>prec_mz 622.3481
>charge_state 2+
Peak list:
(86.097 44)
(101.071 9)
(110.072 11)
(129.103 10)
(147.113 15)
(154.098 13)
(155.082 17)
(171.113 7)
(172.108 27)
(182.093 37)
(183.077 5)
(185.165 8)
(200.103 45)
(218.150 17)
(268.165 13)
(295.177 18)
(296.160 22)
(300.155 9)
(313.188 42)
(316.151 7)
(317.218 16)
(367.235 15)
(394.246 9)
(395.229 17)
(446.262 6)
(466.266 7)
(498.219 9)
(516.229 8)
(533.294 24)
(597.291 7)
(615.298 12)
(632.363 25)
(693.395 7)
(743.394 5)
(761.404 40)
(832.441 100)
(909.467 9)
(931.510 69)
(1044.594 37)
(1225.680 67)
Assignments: 86.097 imm. L/I, 101.071 a1, 129.103 y1-H2O, 147.113 y1, 171.113 int(VA), 172.108 a2, 182.093 b2-H2O, 183.077 b2-NH3, 200.103 b2, 218.150 y2, 295.177 b3-H2O, 296.160 b3-NH3, 300.155 int(VAE), 313.188 b3, 316.151 int(EVS), 317.218 y3, 394.246 b4-H2O, 395.229 b4-NH3, 446.262 y4, 533.294 y5, 632.363 y6, 693.395 b7-H2O, 743.394 y7-H2O, 761.404 y7, 832.441 y8, 909.467 b9-H2O, 931.510 y9, 1044.594 y10
Hits: {"QAIVAEVSEVAK": "confident, 99%"}
Modified residues: none | Molecular formula: C54H94N14O19 | Theoretical neutral mass: 1242.6820 Da | Error: -0.3 ppm | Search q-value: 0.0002 | Taxon: Enterobacter cloacae | Precursor neutral mass: 1242.682 Da | Residues the ladder does not order: Q1-A2

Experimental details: This one is from Enterobacter cloacae. Experimental condition: strain: ATCC 23355; material: cell lysate; extract: streptavidin enrichment of click-labelled proteins. The sample was digested using trypsin. Tandem mass spectra were obtained on Q Exactive Plus. Note that fragments of known charge are reported as if singly charged.